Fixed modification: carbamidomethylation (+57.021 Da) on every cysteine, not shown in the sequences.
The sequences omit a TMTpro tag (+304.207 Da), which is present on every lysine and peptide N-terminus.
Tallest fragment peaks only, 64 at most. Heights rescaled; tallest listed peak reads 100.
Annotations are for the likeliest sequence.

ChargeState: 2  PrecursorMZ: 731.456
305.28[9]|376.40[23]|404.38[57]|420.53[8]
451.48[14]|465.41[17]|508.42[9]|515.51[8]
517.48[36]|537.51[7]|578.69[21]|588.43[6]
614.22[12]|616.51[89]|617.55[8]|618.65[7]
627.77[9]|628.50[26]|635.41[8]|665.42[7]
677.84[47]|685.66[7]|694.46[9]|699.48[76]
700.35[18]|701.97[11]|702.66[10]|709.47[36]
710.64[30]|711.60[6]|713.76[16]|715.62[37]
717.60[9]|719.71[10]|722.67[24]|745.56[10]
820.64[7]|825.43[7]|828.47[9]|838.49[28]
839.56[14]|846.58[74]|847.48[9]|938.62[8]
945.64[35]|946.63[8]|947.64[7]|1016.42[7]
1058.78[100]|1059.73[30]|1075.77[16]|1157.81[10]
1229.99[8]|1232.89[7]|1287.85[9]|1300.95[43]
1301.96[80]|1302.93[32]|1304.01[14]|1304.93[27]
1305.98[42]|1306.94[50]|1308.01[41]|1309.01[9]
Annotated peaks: 376.40: a1, 404.38: b1, 515.51: y4, 517.48: b2, 588.43: a3, 616.51: y5 or b3, 699.48: b4-H2O, 700.35: b4-H2O 13C, 717.60: b4, 722.67: parent-H2O++, 745.56: y6, 828.47: y7-H2O or b5-H2O, 846.58: y7, 847.48: y7 13C, 945.64: y8, 946.63: y8 13C, 947.64: b6, 1058.78: y9, 1059.73: y9 13C, 1075.77: b7, 1157.81: b8-NH3, 1287.85: b9
Ranking:
- VLVTETQVIR (99%)
Modifications: only the fixed ones
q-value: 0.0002
Observed mass: 1460.897 Da
Order not shown by the fragments: E5-T6, V8-I9

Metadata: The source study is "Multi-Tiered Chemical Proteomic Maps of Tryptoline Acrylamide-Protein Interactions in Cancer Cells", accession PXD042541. The biological material was derived from Homo sapiens. Recorded for this sample: strain: Ramos; material: cells. Peptides were generated by digestion with trypsin. Peptide fragmentation: CID. MS2 resolution: low (0.5 m/z tolerance).